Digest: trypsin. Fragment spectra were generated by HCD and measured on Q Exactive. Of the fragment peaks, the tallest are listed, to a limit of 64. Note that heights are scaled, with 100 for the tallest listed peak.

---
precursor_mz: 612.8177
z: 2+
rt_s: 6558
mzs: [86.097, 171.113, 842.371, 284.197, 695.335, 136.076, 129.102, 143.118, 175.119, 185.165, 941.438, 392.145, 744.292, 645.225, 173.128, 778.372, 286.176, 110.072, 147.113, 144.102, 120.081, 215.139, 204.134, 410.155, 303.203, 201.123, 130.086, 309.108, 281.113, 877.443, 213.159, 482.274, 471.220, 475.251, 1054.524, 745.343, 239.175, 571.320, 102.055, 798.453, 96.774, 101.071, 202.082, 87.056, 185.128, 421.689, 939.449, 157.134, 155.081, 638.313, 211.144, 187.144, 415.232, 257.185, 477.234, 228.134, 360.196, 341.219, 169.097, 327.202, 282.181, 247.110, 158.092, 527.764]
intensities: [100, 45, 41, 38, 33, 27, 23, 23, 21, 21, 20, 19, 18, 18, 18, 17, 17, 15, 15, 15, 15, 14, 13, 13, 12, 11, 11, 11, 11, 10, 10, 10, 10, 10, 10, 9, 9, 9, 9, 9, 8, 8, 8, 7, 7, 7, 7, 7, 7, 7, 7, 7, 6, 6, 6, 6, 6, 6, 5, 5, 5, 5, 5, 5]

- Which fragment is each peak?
  86.097 Imm-L/I | 129.102 y1-H2O | 130.086 y1-NH3 | 136.076 Imm-Y | 143.118 a2 | 147.113 y1 | 157.134 int(AL-CO) | 171.113 b2 | 185.128 int(AL) | 185.165 int(LV-CO) | 204.134 y2 | 213.159 int(LV) | 247.110 int(VM[Oxidation]) | 284.197 b3 | 286.176 y3-NH3 | 303.203 y3 | 360.196 int(LVM[Oxidation]) | 421.689 y8++ | 471.220 y9++ | 475.251 y5 | 527.764 y10++ | 638.313 y6 | 695.335 y7 | 778.372 y8-CH4SO | 842.371 y8 | 877.443 y9-CH4SO | 941.438 y9 | 1054.524 y10

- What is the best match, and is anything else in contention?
  * VALVM[Oxidation]GYGDVGK [99%]

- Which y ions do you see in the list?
  y1, y2, y3, y5, y6, y7, y8, y9 and y10.

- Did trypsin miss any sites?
  Missed sites: 0.

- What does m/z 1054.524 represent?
  m/z 1054.524, ion y10, the last 10 residues (LVMGYGDVGK), charge 1+.

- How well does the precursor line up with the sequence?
  We calculate m/z 612.8183, so the error is -0.9 ppm.